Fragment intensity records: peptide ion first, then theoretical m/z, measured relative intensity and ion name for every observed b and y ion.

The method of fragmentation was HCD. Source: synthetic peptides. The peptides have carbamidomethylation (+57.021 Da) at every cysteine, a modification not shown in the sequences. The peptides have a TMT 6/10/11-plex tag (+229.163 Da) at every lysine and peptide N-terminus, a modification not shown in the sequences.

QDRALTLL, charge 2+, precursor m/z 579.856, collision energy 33
BEGIN PEAKS
	132.102 -> 90 <y1>
	245.186 -> 250 <y2>
	350.701 -> 100 <b4++>
	358.229 -> 90 <b1>
	407.243 -> 180 <b5++>
	457.766 -> 579 <b6++>
	473.256 -> 340 <b2>
	514.309 -> 999 <b7++>
	629.357 -> 40 <b3>
	686.456 -> 310 <y6>
	801.483 -> 80 <y7>
	813.478 -> 40 <b5>
	914.526 -> 110 <b6>
	1027.610 -> 50 <b7>
END PEAKS

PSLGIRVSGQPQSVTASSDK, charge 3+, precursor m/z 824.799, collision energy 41
BEGIN PEAKS
	376.276 -> 999 <y1>
	414.255 -> 160 <b2>
	427.276 -> 110 <b6++>
	491.303 -> 90 <y2>
	527.339 -> 90 <b3>
	548.837 -> 70 <b9++>
	578.335 -> 240 <y3>
	584.361 -> 130 <b4>
	612.867 -> 150 <b10++>
	661.393 -> 100 <b11++>
	665.367 -> 310 <y4>
	697.445 -> 120 <b5>
	725.422 -> 200 <b12++>
	736.404 -> 230 <y5>
	768.938 -> 150 <b13++>
	818.473 -> 70 <b14++>
	837.452 -> 310 <y6>
	936.520 -> 100 <y7>
	973.529 -> 70 <y17++>
	1096.668 -> 70 <b9>
	1224.726 -> 110 <b10>
END PEAKS

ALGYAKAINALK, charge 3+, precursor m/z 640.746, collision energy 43
BEGIN PEAKS
	301.207 -> 999 <b1>
	376.276 -> 809 <y1>
	414.291 -> 390 <b2>
	471.313 -> 330 <b3>
	489.360 -> 330 <y2>
	531.839 -> 390 <b6++>
	560.397 -> 300 <y3>
	567.358 -> 340 <b7++>
	608.413 -> 50 <y7++>
	623.900 -> 160 <b8++>
	634.376 -> 280 <b4>
	643.932 -> 90 <y8++>
	674.440 -> 370 <y4>
	680.921 -> 340 <b9++>
	705.413 -> 200 <b5>
	716.440 -> 160 <b10++>
	725.463 -> 40 <y9++>
	753.974 -> 130 <y10++>
	772.982 -> 60 <b11++>
	787.524 -> 170 <y5>
	810.516 -> 80 <y11++>
	858.561 -> 210 <y6>
	1062.671 -> 60 <b6>
	1133.708 -> 30 <b7>
	1215.819 -> 20 <y7>
	1246.792 -> 30 <b8>
	1360.835 -> 20 <b9>
END PEAKS

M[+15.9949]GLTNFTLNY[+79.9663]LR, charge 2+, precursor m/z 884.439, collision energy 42
BEGIN PEAKS
	175.119 -> 999 <y1>
	288.203 -> 160 <y2>
	377.206 -> 100 <b1>
	434.227 -> 90 <b2>
	531.233 -> 130 <y3>
	547.311 -> 80 <b3>
	645.276 -> 160 <y4>
	648.359 -> 40 <b4>
	758.360 -> 230 <y5>
	762.402 -> 90 <b5>
	859.407 -> 130 <y6>
	909.470 -> 40 <b6>
	1006.476 -> 120 <y7>
	1120.519 -> 160 <y8>
	1123.602 -> 20 <b8>
	1221.566 -> 90 <y9>
	1334.650 -> 30 <y10>
	1391.672 -> 140 <y11>
END PEAKS